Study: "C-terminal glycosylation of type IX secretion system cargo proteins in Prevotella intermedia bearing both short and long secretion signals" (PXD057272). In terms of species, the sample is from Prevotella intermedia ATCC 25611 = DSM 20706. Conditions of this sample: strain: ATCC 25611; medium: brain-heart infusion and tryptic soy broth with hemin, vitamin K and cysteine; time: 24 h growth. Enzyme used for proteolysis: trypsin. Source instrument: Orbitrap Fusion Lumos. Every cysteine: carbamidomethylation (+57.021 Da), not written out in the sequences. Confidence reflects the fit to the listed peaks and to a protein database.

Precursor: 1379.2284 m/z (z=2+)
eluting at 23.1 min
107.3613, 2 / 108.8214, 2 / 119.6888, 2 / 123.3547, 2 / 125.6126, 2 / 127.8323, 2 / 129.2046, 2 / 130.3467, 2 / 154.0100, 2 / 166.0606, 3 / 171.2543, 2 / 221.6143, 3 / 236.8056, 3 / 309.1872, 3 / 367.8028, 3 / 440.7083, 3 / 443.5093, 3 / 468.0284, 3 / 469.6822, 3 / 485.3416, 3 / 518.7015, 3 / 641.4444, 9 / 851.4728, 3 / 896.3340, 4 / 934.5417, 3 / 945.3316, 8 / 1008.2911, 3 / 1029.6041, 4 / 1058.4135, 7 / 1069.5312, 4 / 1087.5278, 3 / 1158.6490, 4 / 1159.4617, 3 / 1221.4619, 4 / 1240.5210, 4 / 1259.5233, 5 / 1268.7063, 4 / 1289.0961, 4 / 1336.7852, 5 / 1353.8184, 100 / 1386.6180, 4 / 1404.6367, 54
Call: ITRRVAPISPYVTDQYTQTGYSLK
Conf.: tentative
Explained peaks:
107.3613, 2 (?) / 108.8214, 2 (?) / 119.6888, 2 (?) / 123.3547, 2 (?) / 125.6126, 2 (?) / 127.8323, 2 (?) / 129.2046, 2 (?) / 130.3467, 2 (?) / 154.0100, 2 (?) / 166.0606, 3 (?) / 171.2543, 2 (?) / 221.6143, 3 (?) / 236.8056, 3 (?) / 309.1872, 3 (?) / 367.8028, 3 (?) / 440.7083, 3 (?) / 443.5093, 3 (?) / 468.0284, 3 (?) / 469.6822, 3 (?) / 485.3416, 3 (?) / 518.7015, 3 (?) / 641.4444, 9 (?) / 851.4728, 3 (?) / 896.3340, 4 (?) / 934.5417, 3 (?) / 945.3316, 8 (?) / 1008.2911, 3 (?) / 1029.6041, 4 (?) / 1058.4135, 7 (?) / 1069.5312, 4 (?) / 1087.5278, 3 (?) / 1158.6490, 4 (?) / 1159.4617, 3 (?) / 1221.4619, 4 (?) / 1240.5210, 4 (?) / 1259.5233, 5 (?) / 1268.7063, 4 (?) / 1289.0961, 4 (?) / 1336.7852, 5 (b12-NH3) / 1353.8184, 100 (b12) / 1386.6180, 4 (?) / 1404.6367, 54 (y12)